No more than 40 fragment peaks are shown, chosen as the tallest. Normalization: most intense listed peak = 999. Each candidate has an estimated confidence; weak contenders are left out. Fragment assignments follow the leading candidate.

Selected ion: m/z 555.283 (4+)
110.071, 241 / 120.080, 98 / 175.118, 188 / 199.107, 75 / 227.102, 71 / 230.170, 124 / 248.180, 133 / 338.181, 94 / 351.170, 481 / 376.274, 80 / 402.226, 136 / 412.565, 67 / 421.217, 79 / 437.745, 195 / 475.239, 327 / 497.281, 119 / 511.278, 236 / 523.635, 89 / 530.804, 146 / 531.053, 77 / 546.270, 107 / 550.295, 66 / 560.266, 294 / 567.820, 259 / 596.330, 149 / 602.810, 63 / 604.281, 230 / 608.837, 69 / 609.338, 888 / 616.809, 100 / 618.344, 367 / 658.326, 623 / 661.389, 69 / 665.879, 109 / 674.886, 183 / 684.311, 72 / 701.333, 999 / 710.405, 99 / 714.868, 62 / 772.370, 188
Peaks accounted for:
mz,ion
175.118,y1
338.181,y2
475.239,y3
604.281,y4
701.333,y5
351.170,y5^2
772.370,y6
550.295,y9^2
560.266,b7^2
616.809,b8^2
684.311,y5-NH3
402.226,b5-H3PO4^2
437.745,b6-H3PO4^2
511.278,b7-H3PO4^2
567.820,b8-H3PO4^2
618.344,b9-H3PO4^2
658.326,b9-H2O^2
674.886,b10-H3PO4^2
714.868,b10-H2O^2
710.405,b11-H3PO4^2
199.107,int(PE-CO)
227.102,int(PE)
110.071,Imm-H
120.080,Imm-F
230.170,cleaved tag
Candidate: [TMT6plex]-NRPHS[Phospho]AFLTLAPEHYR
Certainty: confident
Alternative assignments: none found
Monoisotopic mass: 2217.1047 Da
Precursor neutral mass: 2217.103 Da
Residues the ladder does not order: N1-F7, T9-L10

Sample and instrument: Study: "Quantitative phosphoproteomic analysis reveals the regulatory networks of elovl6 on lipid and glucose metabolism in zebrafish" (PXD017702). Species of origin: Danio rerio. Conditions of this sample: material: liver; extract: IMAC phosphopeptide enrichment; tmt mix: wild type and elovl6 knockout livers. The digesting enzyme was trypsin. The measurements used Q Exactive Plus as the mass spectrometer and HCD for fragmentation.